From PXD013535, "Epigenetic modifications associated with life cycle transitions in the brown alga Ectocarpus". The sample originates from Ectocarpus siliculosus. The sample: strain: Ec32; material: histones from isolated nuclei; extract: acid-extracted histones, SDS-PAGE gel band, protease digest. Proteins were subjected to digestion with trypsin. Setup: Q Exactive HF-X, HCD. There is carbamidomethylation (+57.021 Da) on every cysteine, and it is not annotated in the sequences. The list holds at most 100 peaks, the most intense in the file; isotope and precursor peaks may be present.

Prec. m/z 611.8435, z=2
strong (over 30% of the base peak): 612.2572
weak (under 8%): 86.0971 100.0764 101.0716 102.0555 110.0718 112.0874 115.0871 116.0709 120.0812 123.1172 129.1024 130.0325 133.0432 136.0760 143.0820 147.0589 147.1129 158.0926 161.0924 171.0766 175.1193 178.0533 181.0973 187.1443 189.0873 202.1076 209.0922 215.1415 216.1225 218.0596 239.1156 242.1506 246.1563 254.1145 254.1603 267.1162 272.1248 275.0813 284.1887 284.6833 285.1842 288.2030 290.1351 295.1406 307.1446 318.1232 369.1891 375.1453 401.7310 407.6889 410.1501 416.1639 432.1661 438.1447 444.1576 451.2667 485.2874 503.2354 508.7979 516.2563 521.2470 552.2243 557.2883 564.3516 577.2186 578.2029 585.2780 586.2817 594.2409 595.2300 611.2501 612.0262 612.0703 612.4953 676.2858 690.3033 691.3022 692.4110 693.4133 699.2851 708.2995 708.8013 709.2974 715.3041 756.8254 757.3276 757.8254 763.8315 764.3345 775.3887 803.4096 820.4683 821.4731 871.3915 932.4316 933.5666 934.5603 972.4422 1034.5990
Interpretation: TSTLQQLYIR
Reliability: confident, 99%
Mods: none
Chemical formula: C54H91N15O17
Monoisotopic mass: 1221.6717 Da
Error: +0.6 ppm
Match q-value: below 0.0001
From protein: Small nuclear ribonucleoprotein Sm D3 (SmD3, D7FT20)
Residues: 51-60
Measured neutral mass: 1221.672 Da
Order not fixed by the main ion series: T1-S2
Interpreted peaks: [(86.0971, "imm L/I"), (101.0716, "imm Q"), (112.0874, "imm R-NH3"), (136.0760, "imm Y"), (158.0926, "y1-NH3"), (161.0924, "a2"), (171.0766, "b2-H2O"), (175.1193, "y1"), (189.0873, "b2"), (272.1248, "b3-H2O"), (288.2030, "y2"), (290.1351, "b3"), (451.2667, "y3"), (508.7979, "y8-H2O²⁺"), (564.3516, "y4"), (692.4110, "y5"), (693.4133, "y5 M+1"), (820.4683, "y6"), (821.4731, "y6 M+1"), (1034.5990, "y8")]